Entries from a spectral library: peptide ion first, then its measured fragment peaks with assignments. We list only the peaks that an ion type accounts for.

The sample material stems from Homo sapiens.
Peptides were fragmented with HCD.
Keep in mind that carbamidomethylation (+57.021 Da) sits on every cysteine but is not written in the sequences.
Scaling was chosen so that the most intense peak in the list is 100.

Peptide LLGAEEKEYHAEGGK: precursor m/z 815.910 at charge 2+
129.1021	16	y1-H2O
147.1130	5	y1
199.1805	51	a2
227.1750	21	b2
242.1496	3	int. LGA
258.1096	4	int. GAE
259.0923	3	int. EE
261.1558	46	y3
284.1963	22	b3
327.2406	8	a4
355.2348	10	b4
371.1944	8	int. LGAE
372.1908	8	y4-H2O
390.1988	26	y4
461.2352	35	y5
484.2784	11	b5
598.2944	21	y6
613.3203	9	b6
621.3109	3	b11(2+)
638.7922	9	y11(2+)
674.3129	15	y12(2+)
685.8267	12	b12(2+)
694.3182	4	y13-NH3(2+)
702.8201	100	y13(2+)
741.4147	5	b7
742.8557	14	b14(2+)
759.3641	44	y14(2+)
761.3494	26	y7
806.8986	56	precursor-H2O(2+)
870.4510	11	b8
890.4024	24	y8
1018.4957	28	y9
1033.5193	12	b9
1130.5140	4	y10-NH3
1147.5326	20	y10
1170.5765	20	b10
1258.5763	3	y11-H2O
1259.5583	4	y11-NH3
1276.5781	23	y11
1370.6503	18	b12
1404.6403	37	y13
1427.6866	3	b13
Match confidence: very high, 99%

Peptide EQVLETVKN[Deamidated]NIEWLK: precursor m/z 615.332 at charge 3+
129.1021	97	y1-H2O
130.0861	23	y1-NH3
147.1125	45	y1
159.0913	42	Imm-W
240.0973	100	b2-H2O
258.1076	21	b2
260.1963	26	y2
326.1713	11	int. LET-H2O
339.1655	47	b3-H2O
344.1814	13	int. LET
357.1758	7	b3
443.2500	7	int. VLET
446.2752	21	y3
523.2869	20	y8(2+)
575.3194	9	y4
623.3440	19	y10(2+)
678.8591	17	y11-H2O(2+)
687.8652	20	y11(2+)
744.4075	28	y12(2+)
744.9084	30	y12(2+) isotope
793.9398	21	y13(2+)
802.4461	16	y6
899.4587	8	y7-H2O
917.4702	52	y7
1045.5613	26	y8
Match confidence: high, 95%

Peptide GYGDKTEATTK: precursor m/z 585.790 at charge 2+
84.0814	64	Imm-K-NH3
101.1081	7	Imm-K
129.1024	100	y1-H2O
130.0863	27	y1-NH3
136.0757	19	Imm-Y
147.1130	73	y1
193.0971	96	a2
221.0924	32	b2
230.1507	19	y2-H2O
248.1608	26	y2
278.1147	6	b3
349.2083	16	y3
389.7195	9	y7(2+)
393.1390	6	b4
420.2433	6	y4
475.7444	48	y9(2+)
521.2424	7	b5
549.2822	8	y5
557.2776	22	y10(2+)
576.7811	47	precursor-H2O(2+)
577.2742	24	precursor-NH3(2+)
650.3386	37	y6
751.3246	9	b7
778.4251	18	y7
822.3626	9	b8
893.4522	8	y8
932.4798	6	y9-H2O
950.4797	50	y9
1024.4641	6	b10
Match confidence: very high, 99%

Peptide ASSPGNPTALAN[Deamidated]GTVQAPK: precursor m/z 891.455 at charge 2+
147.1126	3	y1
155.0805	2	int. PG
228.0971	3	b3-H2O
244.1648	24	y2
269.1241	41	int. PGN
315.2020	11	y3
356.1542	10	int. SPGN
443.2605	5	y4
496.2107	11	b6-H2O
497.1973	5	b6-NH3
514.2234	9	b6
538.2589	4	int. PGNPTA
634.8443	14	y13(2+)
700.4002	23	y7
759.8904	10	y16-H2O(2+)
768.9017	69	y16(2+)
812.4183	13	y17(2+)
815.4230	22	y8
882.9398	4	precursor-NH3(2+)
886.4622	41	y9
999.5436	36	y10
1070.5857	26	y11
1171.6304	11	y12
1250.6646	4	y13-H2O
1251.6697	5	y13-H2O isotope
1268.6805	100	y13
Match confidence: very high, 99%

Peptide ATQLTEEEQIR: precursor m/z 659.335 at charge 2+
145.0968	7	a2
155.0811	16	b2-H2O
173.0917	7	b2
175.1186	11	y1
212.1026	5	int. TQ-H2O
213.0857	1	int. TE-H2O
214.1545	7	int. QL-CO
230.1129	7	int. TQ
231.0965	3	int. TE
242.1493	5	int. QL
283.1393	32	b3-H2O
288.2023	6	y2
301.1499	23	b3
325.1863	3	int. TQL-H2O
343.1965	4	int. TQL
386.2385	3	a4
396.2227	2	b4-H2O
414.2348	7	b4
416.2606	8	y3
443.7197	1	y7-H2O(2+)
452.7221	2	y7(2+)
497.2703	2	b5-H2O
500.2591	2	y8-H2O(2+)
515.2830	3	b5
545.3031	16	y4
564.2867	23	y9-H2O(2+)
573.2936	2	y9(2+)
614.8070	2	y10-H2O(2+)
626.3119	2	b6-H2O
650.3294	4	precursor-H2O(2+)
656.3336	2	y5-H2O
674.3449	28	y5
785.3777	5	y6-H2O
803.3870	40	y6
886.4233	5	y7-H2O
904.4344	100	y7
999.5087	6	y8-H2O
1017.5187	55	y8
1127.5682	2	y9-H2O
1128.5542	7	y9-NH3
1145.5782	10	y9
Match confidence: very high, 99%